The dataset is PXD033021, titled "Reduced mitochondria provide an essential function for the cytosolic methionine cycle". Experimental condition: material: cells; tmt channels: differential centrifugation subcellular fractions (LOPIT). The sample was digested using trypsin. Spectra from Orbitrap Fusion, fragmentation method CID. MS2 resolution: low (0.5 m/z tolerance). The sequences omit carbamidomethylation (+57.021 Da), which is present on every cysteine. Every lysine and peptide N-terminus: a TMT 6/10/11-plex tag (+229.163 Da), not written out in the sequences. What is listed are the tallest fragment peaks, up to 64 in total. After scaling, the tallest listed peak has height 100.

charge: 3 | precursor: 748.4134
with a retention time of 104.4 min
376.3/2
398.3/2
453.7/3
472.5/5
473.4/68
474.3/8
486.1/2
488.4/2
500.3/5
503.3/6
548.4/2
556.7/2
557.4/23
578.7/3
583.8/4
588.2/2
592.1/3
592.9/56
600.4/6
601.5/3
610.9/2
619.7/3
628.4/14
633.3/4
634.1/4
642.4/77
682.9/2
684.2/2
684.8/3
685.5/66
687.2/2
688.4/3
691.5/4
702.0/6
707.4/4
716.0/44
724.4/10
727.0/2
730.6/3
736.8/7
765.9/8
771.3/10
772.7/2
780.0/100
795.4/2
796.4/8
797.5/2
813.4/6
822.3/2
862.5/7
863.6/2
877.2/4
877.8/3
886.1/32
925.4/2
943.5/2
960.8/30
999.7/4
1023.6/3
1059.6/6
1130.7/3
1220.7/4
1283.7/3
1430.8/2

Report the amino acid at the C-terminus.
K (lysine).

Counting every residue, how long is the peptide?
Peptide length = 16 residues.

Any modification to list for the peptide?
No, none to report.

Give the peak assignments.
376.3 → y1
473.4 → y2
685.5 → y4
960.8 → y6
1059.6 → y7
1130.7 → y8
691.5 → y10^2+
600.4 → b4
862.5 → b6
999.7 → b7
557.4 → b8^2+
592.9 → b9^2+
1283.7 → b10
642.4 → b10^2+
1430.8 → b11
716.0 → b11^2+
780.0 → b12^2+
886.1 → b14^2+
771.3 → b12-H2O^2+ or b12-NH3^2+
474.3 → y2 isotope
601.5 → b4 isotope
863.6 → b6 isotope

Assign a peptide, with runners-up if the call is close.
TGLVFDHNAVFQPDPK (confident, 99%)

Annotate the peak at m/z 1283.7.
The ion b10 accounts for m/z 1283.7: the first 10 residues (TGLVFDHNAV), charge 1+.

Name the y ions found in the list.
y1, y2, y4, y6, y7, y8 and y10.

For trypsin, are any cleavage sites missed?
No site was missed.

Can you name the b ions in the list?
b4, b6, b7, b8, b9, b10, b11, b12 and b14.